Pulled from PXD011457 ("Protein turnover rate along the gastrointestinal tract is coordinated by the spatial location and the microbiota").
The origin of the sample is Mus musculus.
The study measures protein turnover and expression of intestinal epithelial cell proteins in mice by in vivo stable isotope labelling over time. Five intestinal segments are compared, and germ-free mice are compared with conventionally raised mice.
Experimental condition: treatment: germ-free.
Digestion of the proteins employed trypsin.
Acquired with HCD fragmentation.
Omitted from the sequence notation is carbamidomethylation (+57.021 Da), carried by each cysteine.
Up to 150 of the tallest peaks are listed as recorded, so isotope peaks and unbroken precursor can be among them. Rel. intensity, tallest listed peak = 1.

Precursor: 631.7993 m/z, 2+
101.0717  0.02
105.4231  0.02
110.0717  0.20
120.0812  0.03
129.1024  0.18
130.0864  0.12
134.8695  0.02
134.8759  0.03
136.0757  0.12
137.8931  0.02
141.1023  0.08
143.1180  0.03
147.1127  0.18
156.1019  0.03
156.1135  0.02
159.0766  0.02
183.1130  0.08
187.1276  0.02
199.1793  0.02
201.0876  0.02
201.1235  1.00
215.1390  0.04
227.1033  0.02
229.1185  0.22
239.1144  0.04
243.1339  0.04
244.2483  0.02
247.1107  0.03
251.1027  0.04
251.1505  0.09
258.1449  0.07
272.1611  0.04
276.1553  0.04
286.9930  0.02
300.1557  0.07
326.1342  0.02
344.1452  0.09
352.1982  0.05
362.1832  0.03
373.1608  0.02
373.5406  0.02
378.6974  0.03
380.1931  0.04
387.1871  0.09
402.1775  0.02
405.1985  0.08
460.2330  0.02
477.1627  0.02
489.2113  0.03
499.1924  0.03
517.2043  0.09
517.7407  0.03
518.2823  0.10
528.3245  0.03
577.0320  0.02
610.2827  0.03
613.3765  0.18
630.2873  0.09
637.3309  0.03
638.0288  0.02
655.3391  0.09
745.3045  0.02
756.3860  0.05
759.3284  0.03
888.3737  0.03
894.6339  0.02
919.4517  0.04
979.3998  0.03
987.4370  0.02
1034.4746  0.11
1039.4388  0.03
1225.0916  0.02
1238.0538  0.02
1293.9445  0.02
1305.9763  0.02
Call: DLDYTHLEEK, probability 99%
Modified residues: none | Calculated mass: 1261.5826 Da | Matched intensity: 71% | Bond coverage: 8 of 9 | Source protein: Early endosome antigen 1 (Eea1, Q8BL66) | Protein positions: 315-324 | Protein's organism: Mus musculus | Precursor neutral mass: 1261.584 Da
What each peak is:
m/z 110.0717: immonium H
m/z 129.1024: y1-18
m/z 130.0864: y1-17
m/z 136.0757: immonium Y
m/z 147.1127: y1
m/z 201.1235: a2
m/z 215.1390: int(LE-28)
m/z 229.1185: b2
m/z 239.1144: int(TH)
m/z 243.1339: int(LE)
m/z 251.1505: int(HL)
m/z 258.1449: y2-18
m/z 276.1553: y2
m/z 326.1342: b3-18
m/z 344.1452: b3
m/z 352.1982: int(THL)
m/z 362.1832: int(HLE-18)
m/z 373.1608: b6^2
m/z 378.6974: y6^2
m/z 380.1931: int(HLE)
m/z 387.1871: y3-18
m/z 402.1775: int(YTH)
m/z 405.1985: y3
m/z 460.2330: y7^2
m/z 517.2043: int(DYTH)
m/z 517.7407: y8^2
m/z 518.2823: y4
m/z 637.3309: y5-18
m/z 655.3391: y5
m/z 745.3045: b6
m/z 756.3860: y6
m/z 919.4517: y7
m/z 987.4370: b8
m/z 1034.4746: y8